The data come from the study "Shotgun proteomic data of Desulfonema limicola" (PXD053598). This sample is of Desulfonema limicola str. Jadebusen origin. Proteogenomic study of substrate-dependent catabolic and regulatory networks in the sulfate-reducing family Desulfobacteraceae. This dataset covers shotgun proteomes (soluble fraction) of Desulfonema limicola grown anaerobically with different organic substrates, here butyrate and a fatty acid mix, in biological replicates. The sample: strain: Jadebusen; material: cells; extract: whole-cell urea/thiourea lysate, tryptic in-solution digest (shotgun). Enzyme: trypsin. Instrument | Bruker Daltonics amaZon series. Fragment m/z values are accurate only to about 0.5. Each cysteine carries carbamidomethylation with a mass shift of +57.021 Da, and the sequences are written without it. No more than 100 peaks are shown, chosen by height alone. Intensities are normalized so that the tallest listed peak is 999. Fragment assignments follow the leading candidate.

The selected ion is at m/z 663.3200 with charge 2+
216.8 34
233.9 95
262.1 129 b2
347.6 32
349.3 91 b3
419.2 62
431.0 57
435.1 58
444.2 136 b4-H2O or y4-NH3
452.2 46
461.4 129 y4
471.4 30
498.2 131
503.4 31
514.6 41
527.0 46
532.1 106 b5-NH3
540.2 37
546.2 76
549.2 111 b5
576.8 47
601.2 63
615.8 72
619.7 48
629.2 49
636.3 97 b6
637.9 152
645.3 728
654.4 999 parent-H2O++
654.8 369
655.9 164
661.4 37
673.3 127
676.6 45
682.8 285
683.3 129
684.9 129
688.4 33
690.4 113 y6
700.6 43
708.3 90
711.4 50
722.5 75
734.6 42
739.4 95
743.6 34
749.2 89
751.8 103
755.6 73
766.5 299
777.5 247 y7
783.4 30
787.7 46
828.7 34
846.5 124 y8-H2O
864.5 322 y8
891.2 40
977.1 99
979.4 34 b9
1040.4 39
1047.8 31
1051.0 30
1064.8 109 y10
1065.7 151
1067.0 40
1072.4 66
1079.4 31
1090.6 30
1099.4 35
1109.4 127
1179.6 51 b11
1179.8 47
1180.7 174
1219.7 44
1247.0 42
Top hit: NFSLSSTQNTVK (99%)
Modified residues: none; Theoretical neutral mass: 1324.6623 Da; Matched intensity: 34%; Bonds covered: 8 of 11; Protein match: Invasin domain-containing protein (dnl_60580, A0A975BE71)